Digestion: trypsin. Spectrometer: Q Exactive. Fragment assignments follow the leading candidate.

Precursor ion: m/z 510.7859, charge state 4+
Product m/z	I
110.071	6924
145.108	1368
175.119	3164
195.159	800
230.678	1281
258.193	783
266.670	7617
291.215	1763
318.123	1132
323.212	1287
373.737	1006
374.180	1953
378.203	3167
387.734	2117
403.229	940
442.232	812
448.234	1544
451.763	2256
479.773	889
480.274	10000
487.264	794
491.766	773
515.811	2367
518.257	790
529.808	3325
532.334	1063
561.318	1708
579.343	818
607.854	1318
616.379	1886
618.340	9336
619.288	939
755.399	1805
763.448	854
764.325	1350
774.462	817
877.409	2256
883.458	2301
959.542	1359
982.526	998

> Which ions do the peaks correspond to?
y1 +R 175.119; y3 +LC[Carbamidomethyl] 448.234; y4 +L 561.318; y5 +G 618.340; y6 +H 755.399; y6(2+) 378.203; y8 +GA 883.458; y8(2+) 442.232; y9 +V 982.526; y9(2+) 491.766; b2 +[iTRAQ4plex]-K[iTRAQ4plex]D 532.334; b2(2+) 266.670; b3(2+) +L 323.212; b4 +E 774.462; b4(2+) 387.734; b5(2+) +Q 451.763; b6 +G 959.542; b6(2+) 480.274; b7(2+) +V 529.808; b8(2+) +V 579.343; b9(2+) +G 607.854; y2-NH3 318.123; imm H 110.071; cleaved tag 145.108

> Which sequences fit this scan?
[iTRAQ4plex]-K[iTRAQ4plex]DLEQGVVGAHGLLC[Carbamidomethyl]R
Chance of being right: 99%
Other contenders: none

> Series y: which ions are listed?
y1, y3, y4, y5, y6, y8 and y9.

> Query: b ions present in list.
b2, b3, b4, b5, b6, b7, b8 and b9.